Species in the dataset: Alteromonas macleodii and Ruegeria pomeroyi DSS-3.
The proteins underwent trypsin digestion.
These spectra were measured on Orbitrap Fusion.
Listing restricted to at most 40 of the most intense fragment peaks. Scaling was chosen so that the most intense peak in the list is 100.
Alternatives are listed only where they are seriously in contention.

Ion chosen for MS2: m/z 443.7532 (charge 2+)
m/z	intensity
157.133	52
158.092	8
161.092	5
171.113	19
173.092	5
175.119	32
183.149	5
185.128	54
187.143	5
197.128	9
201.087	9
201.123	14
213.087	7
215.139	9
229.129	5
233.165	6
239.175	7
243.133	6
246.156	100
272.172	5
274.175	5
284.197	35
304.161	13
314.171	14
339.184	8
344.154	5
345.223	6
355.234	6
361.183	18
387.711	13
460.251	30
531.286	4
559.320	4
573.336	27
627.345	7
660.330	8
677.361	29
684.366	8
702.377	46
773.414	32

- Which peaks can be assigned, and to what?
  y1 175.119 | y2 246.156 | y3 361.183 | y4 460.251 | y5 573.336 | y6 702.377 | y7 773.414 | b2 185.128 | b3 314.171 | y1-NH3 158.092 | y2-NH3 229.129 | y3-NH3 344.154 | y6-H2O 684.366 | a2 157.133 | int(AE-CO) 173.092 | int(AE) 201.087 | int(EL-CO) 215.139 | int(EL) 243.133

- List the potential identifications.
  * LAELVDAR (99%)